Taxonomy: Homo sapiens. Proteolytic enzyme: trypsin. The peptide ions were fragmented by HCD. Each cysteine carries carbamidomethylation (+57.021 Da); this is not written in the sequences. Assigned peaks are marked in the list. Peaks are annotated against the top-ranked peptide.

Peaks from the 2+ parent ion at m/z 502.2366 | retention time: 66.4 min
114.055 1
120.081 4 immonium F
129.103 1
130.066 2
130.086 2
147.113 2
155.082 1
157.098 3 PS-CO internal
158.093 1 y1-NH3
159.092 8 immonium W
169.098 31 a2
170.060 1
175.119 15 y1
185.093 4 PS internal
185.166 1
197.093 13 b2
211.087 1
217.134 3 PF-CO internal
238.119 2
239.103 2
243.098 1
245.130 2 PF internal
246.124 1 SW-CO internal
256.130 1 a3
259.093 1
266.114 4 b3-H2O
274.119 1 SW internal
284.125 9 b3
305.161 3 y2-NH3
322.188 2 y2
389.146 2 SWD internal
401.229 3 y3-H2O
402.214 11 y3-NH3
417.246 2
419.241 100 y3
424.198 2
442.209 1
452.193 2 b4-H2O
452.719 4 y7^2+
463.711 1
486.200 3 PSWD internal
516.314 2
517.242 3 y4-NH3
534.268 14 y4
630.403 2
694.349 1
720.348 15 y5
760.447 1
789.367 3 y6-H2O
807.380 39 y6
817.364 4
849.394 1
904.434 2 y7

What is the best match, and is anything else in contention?
#1 [Acetyl]-GPSWDPFR - very high, 99%